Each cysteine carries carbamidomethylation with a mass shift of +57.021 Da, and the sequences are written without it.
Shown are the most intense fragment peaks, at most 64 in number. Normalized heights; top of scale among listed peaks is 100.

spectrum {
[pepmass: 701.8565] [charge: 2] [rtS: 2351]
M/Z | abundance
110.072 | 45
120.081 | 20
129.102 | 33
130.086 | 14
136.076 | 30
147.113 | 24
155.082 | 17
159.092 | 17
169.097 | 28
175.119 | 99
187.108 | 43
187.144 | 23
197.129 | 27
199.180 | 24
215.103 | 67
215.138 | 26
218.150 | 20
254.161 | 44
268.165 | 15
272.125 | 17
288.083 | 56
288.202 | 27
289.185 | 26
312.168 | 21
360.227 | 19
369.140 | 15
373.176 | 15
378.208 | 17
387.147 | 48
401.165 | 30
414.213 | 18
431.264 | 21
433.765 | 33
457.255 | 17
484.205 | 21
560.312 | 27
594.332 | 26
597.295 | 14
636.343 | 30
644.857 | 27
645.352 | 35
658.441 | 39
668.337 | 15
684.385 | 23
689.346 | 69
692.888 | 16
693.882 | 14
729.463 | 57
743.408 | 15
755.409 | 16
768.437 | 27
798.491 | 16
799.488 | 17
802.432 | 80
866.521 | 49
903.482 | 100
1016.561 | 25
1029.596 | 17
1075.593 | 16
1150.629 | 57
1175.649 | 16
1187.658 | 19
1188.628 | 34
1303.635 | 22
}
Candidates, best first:
* VDGDLTIEEAAAAK [99%]
Modifications: none | Monoisotopic mass: 1401.6987 Da | Precursor error: -0.2 ppm | Bond coverage: 13 of 13 | Source protein: Acyl-CoA dehydrogenase, long-chain specific (LCAD) (FRAAL2362, Q0RN78) | Species: Frankia alni | Measured neutral mass: 1401.698 Da
Interpreted peaks: 147.113 y1 +K, 218.150 y2 +A, 289.185 y3 +A, 360.227 y4 +A, 431.264 y5 +A, 560.312 y6 +E, 689.346 y7 +E, 802.432 y8 +I, 903.482 y9 +T, 1016.561 y10 +L, 1188.628 y12 +GD, 1303.635 y13 +D, 215.103 b2 +VD, 272.125 b3 +G, 387.147 b4 +D, 129.102 y1-H2O, 130.086 y1-NH3, 369.140 b4-H2O, 187.108 a2, 288.083 int. DGD, 401.165 int. DGDL

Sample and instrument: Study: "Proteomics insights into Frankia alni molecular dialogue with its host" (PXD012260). The material is from Frankia alni ACN14a. Cleavage enzyme: trypsin. The mass spectrometer used for acquisition was Q Exactive.